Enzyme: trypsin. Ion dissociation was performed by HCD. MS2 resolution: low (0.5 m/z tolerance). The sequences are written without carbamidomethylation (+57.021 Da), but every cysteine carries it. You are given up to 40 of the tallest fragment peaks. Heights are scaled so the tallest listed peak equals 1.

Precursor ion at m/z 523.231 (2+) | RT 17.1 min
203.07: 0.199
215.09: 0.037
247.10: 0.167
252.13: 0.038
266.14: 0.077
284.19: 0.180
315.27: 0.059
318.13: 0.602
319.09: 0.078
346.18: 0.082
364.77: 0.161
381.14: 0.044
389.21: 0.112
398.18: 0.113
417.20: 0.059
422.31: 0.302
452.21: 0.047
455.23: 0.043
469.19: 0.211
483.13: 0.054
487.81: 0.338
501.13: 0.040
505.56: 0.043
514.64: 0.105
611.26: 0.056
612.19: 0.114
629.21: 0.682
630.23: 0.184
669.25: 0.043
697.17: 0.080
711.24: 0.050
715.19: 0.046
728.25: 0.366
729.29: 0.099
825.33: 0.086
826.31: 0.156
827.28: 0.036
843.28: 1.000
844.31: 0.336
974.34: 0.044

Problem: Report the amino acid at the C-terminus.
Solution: It is lysine (K).

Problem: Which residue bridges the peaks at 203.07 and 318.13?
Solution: A gap of 115.06 fits aspartate (D), residue mass 115.03.

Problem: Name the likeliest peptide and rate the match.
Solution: AMDVCANHK
Reliability: secure

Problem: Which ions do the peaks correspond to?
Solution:
  284.19 y2 +HK
  398.18 y3 +N
  469.19 y4 +A
  629.21 y5 +C
  315.27 y5++
  728.25 y6 +V
  364.77 y6++
  843.28 y7 +D
  422.31 y7++
  974.34 y8 +M
  487.81 y8++
  203.07 b2 +AM
  318.13 b3 +D
  417.20 b4 +V
  266.14 y2-H2O
  381.14 y3-NH3
  452.21 y4-NH3
  611.26 y5-H2O
  612.19 y5-NH3
  711.24 y6-NH3
  825.33 y7-H2O
  826.31 y7-NH3
  389.21 a4
  729.29 y6 iso1
  827.28 y7-NH3 iso1
  844.31 y7 iso1

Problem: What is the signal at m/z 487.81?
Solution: The ion at m/z 487.81 is y8++, corresponding to the last 8 residues (MDVCANHK), charge 2+.

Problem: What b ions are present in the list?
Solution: b2, b3 and b4.

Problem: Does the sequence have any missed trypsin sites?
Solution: There are none.